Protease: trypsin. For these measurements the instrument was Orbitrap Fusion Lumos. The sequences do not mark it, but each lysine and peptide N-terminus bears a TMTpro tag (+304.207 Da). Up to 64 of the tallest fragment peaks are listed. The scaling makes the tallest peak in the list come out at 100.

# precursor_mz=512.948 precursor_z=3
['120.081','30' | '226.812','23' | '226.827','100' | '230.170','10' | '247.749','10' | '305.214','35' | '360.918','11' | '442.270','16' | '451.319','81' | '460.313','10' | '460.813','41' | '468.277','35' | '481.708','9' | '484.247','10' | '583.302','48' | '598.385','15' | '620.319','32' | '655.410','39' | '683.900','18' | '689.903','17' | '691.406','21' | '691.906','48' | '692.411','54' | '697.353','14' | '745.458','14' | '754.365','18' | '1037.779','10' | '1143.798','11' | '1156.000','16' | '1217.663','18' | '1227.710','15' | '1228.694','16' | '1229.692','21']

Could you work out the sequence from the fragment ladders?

The precursor at m/z 512.948 with charge 3+ has a neutral mass of 1535.822 Da.

The y-ion series, read from the C-terminus, with a start of 19.018 (water plus a proton):
y1 451.319: +432.301 = K(+304.21)
y2 598.385: +147.066 = F
y3 655.410: +57.025 = G
Subtracting the last y ion from MH+: 881.42 = an unresolved gap

b series, read from the N-terminus, starting from a proton (1.007):
b1 468.277: +467.270 = Y with the terminal +304.21
b2 583.302: +115.025 = D
b3 697.353: +114.051 = N
b4 754.365: +57.012 = G

From b 754.365, y 655.410 and the neutral mass: 128.06 = Q

For the matched peptide, YDNGQGFK, the calculated mass is 1535.823 Da.

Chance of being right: 99%
Peak labels:
| m/z | ion |
|---|---|
| 451.319 | y1 |
| 583.302 | b2 |
| 655.410 | y3 |
| 468.277 | b1 |
| 305.214 | whole tag |
| 120.081 | immonium F |
| 754.365 | b4 |
| 598.385 | y2 |
| 697.353 | b3 |